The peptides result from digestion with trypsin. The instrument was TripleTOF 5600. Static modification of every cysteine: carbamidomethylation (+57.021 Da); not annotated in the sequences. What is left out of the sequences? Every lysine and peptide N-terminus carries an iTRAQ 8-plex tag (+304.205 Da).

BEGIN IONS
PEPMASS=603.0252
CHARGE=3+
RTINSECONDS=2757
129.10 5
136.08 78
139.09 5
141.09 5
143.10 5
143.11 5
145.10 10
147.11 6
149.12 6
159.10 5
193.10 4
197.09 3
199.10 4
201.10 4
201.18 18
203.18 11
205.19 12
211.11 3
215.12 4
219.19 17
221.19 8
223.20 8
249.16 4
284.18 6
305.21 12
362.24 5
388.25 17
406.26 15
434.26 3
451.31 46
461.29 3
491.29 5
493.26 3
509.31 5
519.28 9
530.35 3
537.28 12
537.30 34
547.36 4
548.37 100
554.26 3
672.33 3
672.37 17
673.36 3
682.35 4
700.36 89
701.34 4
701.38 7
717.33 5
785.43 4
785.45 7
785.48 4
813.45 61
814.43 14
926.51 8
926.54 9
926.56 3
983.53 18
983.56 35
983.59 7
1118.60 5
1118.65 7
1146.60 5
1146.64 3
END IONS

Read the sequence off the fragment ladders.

The precursor at m/z 603.0252 with charge 3+ has a neutral mass of 1806.054 Da.

b ladder, starting at 1.007 for a proton, read from the N-terminus:
b1 406.26: +405.25 = T with the terminal +304.21
b2 537.30: +131.04 = M
b3 700.36: +163.06 = Y
b4 813.45: +113.09 = L/I
b5 926.54: +113.09 = L/I
b6 983.56: +57.02 = G
The gap from the last b ion to the whole peptide (MH+, less water) is 805.49, which corresponds to a gap, left open

So far the sequence reads TMYLLG[805.49 Da], with masses in place of the unread parts. L is written for L/I.

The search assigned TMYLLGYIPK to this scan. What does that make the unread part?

805.49 Da is YIPK[+304.2054], whose residues add up to 805.500.
Whole peptide: calculated 1806.057 Da, measured 1806.054.

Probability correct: 0.99
Ion assignments:
136.08,Imm-Y
406.26,b1
451.31,y1
509.31,a2
519.28,b2-H2O
537.30,b2
548.37,y2
672.37,a3
682.35,b3-H2O
700.36,b3
785.45,a4
813.45,b4
926.54,b5
983.56,b6
1146.60,b7